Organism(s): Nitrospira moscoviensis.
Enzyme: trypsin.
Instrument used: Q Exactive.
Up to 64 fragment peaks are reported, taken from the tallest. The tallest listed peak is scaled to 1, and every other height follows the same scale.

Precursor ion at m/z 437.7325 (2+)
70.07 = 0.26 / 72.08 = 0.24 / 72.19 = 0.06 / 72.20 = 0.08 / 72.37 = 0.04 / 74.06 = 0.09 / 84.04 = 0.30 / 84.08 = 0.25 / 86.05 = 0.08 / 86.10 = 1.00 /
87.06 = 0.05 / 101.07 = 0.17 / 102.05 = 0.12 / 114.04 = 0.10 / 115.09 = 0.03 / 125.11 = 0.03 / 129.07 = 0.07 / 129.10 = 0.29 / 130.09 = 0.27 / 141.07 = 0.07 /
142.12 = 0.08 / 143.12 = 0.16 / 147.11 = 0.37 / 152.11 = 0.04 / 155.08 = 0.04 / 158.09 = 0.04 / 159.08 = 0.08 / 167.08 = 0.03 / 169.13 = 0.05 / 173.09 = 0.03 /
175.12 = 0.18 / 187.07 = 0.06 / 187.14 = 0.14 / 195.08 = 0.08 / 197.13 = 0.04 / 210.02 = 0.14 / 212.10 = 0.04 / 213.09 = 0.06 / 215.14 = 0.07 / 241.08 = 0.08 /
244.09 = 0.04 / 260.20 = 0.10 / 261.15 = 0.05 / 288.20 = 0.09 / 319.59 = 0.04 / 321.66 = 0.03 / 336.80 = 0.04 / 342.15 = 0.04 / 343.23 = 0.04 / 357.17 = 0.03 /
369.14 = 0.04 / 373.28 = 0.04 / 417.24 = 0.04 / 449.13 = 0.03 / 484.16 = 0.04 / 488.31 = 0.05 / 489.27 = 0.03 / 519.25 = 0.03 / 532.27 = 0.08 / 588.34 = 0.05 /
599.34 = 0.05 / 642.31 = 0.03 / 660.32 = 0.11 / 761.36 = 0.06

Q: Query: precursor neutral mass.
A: 873.450 Da, found by subtracting 1.00728 from the m/z and multiplying the difference by 2.

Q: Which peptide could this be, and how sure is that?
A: LTQDELR
Assignment confidence: fairly high

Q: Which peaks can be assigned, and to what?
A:
74.06 → T immonium
84.04 → E-18 immonium
86.10 → L/I immonium
101.07 → Q immonium
102.05 → E immonium
158.09 → y1-17
175.12 → y1
187.14 → a2
197.13 → b2-18
215.14 → b2
288.20 → y2
321.66 → y5-18^2
417.24 → y3
532.27 → y4
660.32 → y5